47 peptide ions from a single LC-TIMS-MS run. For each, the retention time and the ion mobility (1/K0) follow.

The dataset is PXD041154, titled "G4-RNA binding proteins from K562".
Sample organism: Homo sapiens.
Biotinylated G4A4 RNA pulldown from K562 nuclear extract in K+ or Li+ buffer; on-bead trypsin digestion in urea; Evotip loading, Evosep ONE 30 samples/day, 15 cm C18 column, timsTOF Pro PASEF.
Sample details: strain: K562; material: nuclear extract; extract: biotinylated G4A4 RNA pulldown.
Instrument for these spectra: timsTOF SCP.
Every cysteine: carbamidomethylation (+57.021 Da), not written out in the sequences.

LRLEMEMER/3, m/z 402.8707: 21.5 min, 1/K0 0.711
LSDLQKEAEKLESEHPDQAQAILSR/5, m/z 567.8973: 28.6 min, 1/K0 0.856
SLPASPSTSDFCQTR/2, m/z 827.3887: 20.4 min, 1/K0 1.016
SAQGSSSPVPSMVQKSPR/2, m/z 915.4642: 15.6 min, 1/K0 1.101
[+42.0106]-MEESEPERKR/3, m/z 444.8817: 9.8 min, 1/K0 0.713
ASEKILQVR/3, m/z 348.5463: 14.3 min, 1/K0 0.719
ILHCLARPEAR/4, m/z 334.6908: 12.2 min, 1/K0 0.699
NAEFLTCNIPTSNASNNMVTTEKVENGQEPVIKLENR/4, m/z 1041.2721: 29.1 min, 1/K0 0.973
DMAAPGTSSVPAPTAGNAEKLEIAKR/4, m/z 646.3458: 20.8 min, 1/K0 0.913
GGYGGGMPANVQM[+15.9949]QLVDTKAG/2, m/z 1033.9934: 25.8 min, 1/K0 1.142
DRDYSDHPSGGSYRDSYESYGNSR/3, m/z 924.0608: 14.7 min, 1/K0 0.984
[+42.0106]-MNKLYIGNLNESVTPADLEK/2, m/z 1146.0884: 35.6 min, 1/K0 1.275
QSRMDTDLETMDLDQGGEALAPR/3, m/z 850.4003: 28.6 min, 1/K0 0.930
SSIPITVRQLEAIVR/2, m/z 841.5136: 36.0 min, 1/K0 1.139
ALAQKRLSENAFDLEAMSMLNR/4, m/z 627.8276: 32.3 min, 1/K0 0.875
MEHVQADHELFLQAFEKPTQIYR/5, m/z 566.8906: 30.1 min, 1/K0 0.896
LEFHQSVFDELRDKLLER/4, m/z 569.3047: 36.3 min, 1/K0 0.784
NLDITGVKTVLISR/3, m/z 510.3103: 29.2 min, 1/K0 0.823
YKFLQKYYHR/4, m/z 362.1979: 16.2 min, 1/K0 0.694
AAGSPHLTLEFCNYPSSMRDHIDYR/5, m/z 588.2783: 27.0 min, 1/K0 0.848
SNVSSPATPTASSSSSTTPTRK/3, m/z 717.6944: 10.0 min, 1/K0 0.938
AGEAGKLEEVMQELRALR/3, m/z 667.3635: 37.8 min, 1/K0 0.923
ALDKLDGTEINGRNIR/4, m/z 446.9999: 17.7 min, 1/K0 0.801
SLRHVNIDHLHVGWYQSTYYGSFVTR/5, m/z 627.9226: 28.2 min, 1/K0 0.922
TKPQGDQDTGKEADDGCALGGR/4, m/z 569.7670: 10.0 min, 1/K0 0.824
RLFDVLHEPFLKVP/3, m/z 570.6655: 35.9 min, 1/K0 0.854
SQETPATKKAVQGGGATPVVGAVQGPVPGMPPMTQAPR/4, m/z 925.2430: 24.2 min, 1/K0 1.100
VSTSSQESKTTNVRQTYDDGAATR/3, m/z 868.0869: 11.7 min, 1/K0 0.955
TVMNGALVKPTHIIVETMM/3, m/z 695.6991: 33.7 min, 1/K0 0.875
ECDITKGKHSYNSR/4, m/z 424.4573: 7.4 min, 1/K0 0.725
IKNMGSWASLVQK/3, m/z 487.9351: 26.1 min, 1/K0 0.741
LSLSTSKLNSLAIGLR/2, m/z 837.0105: 30.7 min, 1/K0 1.141
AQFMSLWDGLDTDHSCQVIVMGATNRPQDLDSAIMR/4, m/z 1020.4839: 40.8 min, 1/K0 1.009
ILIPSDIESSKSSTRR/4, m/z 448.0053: 17.9 min, 1/K0 0.746
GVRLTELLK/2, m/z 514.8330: 24.3 min, 1/K0 0.860
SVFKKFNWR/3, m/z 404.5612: 20.0 min, 1/K0 0.715
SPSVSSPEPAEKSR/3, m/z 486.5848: 9.3 min, 1/K0 0.782
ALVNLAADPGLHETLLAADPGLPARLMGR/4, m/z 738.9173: 38.8 min, 1/K0 1.008
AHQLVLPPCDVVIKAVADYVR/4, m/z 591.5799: 39.7 min, 1/K0 0.880
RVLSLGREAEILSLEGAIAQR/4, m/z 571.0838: 32.4 min, 1/K0 0.861
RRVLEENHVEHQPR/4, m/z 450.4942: 6.8 min, 1/K0 0.736
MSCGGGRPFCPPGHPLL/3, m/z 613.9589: 24.1 min, 1/K0 0.808
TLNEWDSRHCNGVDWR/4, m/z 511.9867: 20.6 min, 1/K0 0.814
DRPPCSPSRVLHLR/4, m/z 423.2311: 15.3 min, 1/K0 0.735
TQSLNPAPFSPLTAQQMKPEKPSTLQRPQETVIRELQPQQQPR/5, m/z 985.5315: 27.5 min, 1/K0 1.131
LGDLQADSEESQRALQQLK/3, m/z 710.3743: 26.9 min, 1/K0 0.957
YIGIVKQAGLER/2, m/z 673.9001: 19.9 min, 1/K0 0.989